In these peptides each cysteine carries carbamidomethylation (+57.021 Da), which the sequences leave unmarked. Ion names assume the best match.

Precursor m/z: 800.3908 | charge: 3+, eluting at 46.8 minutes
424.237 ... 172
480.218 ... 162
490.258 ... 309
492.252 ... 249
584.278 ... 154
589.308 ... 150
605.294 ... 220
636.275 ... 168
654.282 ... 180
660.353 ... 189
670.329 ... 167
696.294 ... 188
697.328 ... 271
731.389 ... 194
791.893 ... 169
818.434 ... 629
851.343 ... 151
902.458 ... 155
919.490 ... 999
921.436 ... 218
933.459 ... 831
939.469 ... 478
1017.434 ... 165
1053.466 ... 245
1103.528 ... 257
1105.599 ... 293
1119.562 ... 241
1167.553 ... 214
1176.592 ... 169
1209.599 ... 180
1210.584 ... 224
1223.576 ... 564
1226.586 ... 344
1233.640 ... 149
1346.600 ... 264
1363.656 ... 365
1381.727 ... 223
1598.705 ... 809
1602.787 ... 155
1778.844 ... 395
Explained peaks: y4 at 490.258, y7 at 818.434, y8 at 919.490, y10 at 1105.599, y12 at 1233.640, b10 at 1053.466, b12 at 1223.576, y8-17 at 902.458, b8-17 at 851.343, b18-18 at 1778.844
Hits:
* IGSDFSFNANIGASVTNTLTNQK (fairly confident, 90%)
Matched intensity: 33%; Bond coverage: 7 of 22; Organism: Flavobacterium johnsoniae; Measured neutral mass: 2398.151 Da; Residues whose order the peaks leave open: I1-N10, S14-V15, N17-L19, T20-K23

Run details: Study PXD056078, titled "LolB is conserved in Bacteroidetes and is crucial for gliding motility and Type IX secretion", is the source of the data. The sample analysed here came from Flavobacterium johnsoniae. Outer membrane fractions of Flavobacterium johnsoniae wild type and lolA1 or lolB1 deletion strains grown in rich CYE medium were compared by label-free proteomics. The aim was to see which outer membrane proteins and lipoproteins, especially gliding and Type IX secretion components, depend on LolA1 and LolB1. The peptides result from digestion with trypsin. Spectra from timsTOF Pro.